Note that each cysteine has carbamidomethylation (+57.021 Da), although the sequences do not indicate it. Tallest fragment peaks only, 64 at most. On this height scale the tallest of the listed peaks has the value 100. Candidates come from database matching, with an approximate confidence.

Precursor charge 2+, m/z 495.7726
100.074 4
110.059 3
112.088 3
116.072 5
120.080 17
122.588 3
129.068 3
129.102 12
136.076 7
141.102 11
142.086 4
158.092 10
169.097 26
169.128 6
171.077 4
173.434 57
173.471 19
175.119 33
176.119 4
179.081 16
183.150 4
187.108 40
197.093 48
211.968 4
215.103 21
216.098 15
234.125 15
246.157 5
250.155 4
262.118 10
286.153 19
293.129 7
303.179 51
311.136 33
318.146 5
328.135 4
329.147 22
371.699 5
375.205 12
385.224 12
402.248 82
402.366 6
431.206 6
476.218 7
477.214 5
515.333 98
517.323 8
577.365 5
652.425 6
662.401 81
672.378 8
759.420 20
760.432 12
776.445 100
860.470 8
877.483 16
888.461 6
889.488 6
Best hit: (ac)-ATNFLVGAR
Confidence: highly likely, 90%
Modified residues: acetylation on the N-terminus | Chemical formula: C44H71N13O13 | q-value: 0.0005 | Protein: Autotransporter beta-domain protein (HMPREF0397_2106, D5RFX1) | Location: 284-292 | Precursor neutral mass: 989.531 Da | Stretches of unproven order: A1-T2
Fragment annotation: y1 +R (175.119), y2 +A (246.157), y3 +G (303.179), y4 +V (402.248), y5 +L (515.333), y6 +F (662.401), y7 +N (776.445), b2 +(ac)-AT (215.103), b3 +N (329.147), b4 +F (476.218), y1-NH3 (158.092), y3-NH3 (286.153), y4-NH3 (385.224), y7-NH3 (759.420), y8-NH3 (860.470), b2-H2O (197.093), b3-H2O (311.136), a2 (187.108), internal-GA (129.068), internal-TN (216.098), internal-NF-CO (234.125), internal-NF (262.118), internal-NFL (375.205), imm(R-NH3) (112.088), imm(F) (120.080)

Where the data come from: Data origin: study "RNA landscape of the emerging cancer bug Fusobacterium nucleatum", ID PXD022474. The sample comes from Fusobacterium nucleatum subsp. nucleatum ATCC 23726. Experimental condition: strain: ATCC 23726. Peptides were produced with trypsin as the protease. Measured on Orbitrap Fusion (HCD).